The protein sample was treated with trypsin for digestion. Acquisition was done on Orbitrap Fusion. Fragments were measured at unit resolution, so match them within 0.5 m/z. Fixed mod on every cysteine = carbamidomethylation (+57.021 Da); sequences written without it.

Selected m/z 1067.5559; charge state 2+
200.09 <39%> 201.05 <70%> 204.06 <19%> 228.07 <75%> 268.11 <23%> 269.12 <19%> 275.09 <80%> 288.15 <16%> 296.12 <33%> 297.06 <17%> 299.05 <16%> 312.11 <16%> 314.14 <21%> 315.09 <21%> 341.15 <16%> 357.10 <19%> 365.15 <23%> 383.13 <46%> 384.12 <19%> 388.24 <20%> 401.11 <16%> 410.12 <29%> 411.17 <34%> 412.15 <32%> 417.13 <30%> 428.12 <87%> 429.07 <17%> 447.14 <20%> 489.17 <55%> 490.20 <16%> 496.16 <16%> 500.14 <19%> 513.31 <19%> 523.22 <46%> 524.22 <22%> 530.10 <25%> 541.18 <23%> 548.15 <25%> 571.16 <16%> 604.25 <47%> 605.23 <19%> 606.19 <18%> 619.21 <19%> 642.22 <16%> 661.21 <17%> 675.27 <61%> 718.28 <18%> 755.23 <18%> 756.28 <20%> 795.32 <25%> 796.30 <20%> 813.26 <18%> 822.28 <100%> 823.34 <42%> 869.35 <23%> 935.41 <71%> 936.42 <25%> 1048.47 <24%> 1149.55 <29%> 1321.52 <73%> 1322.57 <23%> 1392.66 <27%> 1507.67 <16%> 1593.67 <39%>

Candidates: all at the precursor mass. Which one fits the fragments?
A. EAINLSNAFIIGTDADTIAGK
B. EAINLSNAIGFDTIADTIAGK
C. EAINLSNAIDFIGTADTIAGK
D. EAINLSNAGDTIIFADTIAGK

Best fit: D
Series b and y, matched ions: 15 for A, 16 for B, 16 for C and 19 for D.

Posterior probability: 99%
Peak assignments: 201.05 is b2, 204.06 is y2, 275.09 is y3, 296.12 is b3-H2O, 314.14 is b3, 388.24 is y4, 410.12 is b4-H2O, 411.17 is b4-NH3, 428.12 is b4, 429.07 is b4 iso1, 489.17 is y5, 490.20 is y5 iso1, 523.22 is b5-H2O, 541.18 is b5, 604.25 is y6, 605.23 is y6 iso1, 661.21 is y13 2+, 675.27 is y7, 795.32 is b8-H2O, 813.26 is b8, 822.28 is y8, 823.34 is y8 iso1, 935.41 is y9, 936.42 is y9 iso1, 1048.47 is y10, 1149.55 is y11, 1321.52 is y13, 1322.57 is y13 iso1, 1392.66 is y14, 1593.67 is y16